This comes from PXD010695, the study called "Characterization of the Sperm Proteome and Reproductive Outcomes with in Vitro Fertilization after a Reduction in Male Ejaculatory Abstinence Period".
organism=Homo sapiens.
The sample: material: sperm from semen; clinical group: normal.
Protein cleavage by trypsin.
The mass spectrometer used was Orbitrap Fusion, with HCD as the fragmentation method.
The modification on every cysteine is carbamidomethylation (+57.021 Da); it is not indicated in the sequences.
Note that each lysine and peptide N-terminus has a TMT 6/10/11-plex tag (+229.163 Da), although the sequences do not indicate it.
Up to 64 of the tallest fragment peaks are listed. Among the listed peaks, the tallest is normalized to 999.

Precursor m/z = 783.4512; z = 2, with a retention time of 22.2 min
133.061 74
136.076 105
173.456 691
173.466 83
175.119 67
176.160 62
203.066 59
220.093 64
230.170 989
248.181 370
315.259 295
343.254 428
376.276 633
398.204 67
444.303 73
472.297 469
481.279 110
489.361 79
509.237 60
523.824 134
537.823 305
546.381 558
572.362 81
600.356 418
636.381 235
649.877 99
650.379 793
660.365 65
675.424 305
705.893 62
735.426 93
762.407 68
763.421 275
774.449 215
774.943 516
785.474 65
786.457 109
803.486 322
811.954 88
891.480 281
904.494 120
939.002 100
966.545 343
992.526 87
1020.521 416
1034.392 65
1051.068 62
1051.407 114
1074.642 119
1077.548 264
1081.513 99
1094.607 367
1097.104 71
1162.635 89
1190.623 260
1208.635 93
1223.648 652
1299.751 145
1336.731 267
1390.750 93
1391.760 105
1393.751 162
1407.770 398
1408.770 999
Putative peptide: IEQYQEGLK (99%)
Mods: only the fixed ones | Chemical formula: C65[13C]8H118N14[15N]2O21 | Explained intensity: 57% | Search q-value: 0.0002 | Protein: Dynein axonemal heavy chain 7 (DNAH7, Q8WXX0) | Organism: Homo sapiens | Stretches of unproven order: none
Assigned peaks: Imm-Y at 136.08, tag ion at 230.17, a1 at 315.26, b1 at 343.25, y1 at 376.28, a2 at 444.30, b2 at 472.30, y2 at 489.36, y3 at 546.38, a3 at 572.36, b3 at 600.36, y4 at 675.42, a4 at 735.43, b4 at 763.42, p-H2O²⁺ at 774.45, p-NH3²⁺ at 774.94, y5-H2O at 785.47, y5-NH3 at 786.46, y5 at 803.49, b5 at 891.48, y6 at 966.55, a6 at 992.53, b6 at 1020.52, b7 at 1077.55, y7 at 1094.61, a8 at 1162.64, b8 at 1190.62, y8 at 1223.65